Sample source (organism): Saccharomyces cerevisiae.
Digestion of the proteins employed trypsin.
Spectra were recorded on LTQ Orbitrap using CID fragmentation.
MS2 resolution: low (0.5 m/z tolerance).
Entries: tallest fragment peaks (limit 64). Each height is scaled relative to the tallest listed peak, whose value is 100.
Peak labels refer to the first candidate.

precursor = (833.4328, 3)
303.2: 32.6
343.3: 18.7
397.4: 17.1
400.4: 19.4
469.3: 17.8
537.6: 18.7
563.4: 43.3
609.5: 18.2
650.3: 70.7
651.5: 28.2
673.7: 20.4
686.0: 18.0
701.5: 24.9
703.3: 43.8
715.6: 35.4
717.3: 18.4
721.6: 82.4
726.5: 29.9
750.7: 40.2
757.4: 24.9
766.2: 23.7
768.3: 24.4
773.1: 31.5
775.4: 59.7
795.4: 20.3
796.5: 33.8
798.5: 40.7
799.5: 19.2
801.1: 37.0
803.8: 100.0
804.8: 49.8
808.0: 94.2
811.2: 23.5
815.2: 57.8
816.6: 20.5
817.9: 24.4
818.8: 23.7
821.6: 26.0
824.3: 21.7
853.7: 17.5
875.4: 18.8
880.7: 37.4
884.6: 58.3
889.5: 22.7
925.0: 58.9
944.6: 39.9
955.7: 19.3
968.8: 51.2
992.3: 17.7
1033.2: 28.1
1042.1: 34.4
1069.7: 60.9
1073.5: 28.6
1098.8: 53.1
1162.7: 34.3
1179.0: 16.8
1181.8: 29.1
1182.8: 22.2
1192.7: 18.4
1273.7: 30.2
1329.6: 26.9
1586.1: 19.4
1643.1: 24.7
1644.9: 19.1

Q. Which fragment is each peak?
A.
m/z 303.2: y_2+
m/z 563.4: y_4+
m/z 650.3: y_5+
m/z 721.6: y_6+
m/z 884.6: y_7+
m/z 955.7: y_8+
m/z 1069.7: y_9+
m/z 1329.6: y_11+
m/z 343.3: b_7++
m/z 715.6: b_14++
m/z 808.0: b_16++
m/z 889.5: b_17++
m/z 925.0: b_18++
m/z 968.8: b_19++
m/z 1042.1: b_20++
m/z 1098.8: b_21++
m/z 1162.7: b_22++
m/z 880.7: b_17-H2O++
m/z 1033.2: b_20-H2O++
m/z 651.5: y_5+ M+1

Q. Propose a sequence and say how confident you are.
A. AGVSVRDVAAQDFINAYASFLQR
Confidence: 0.99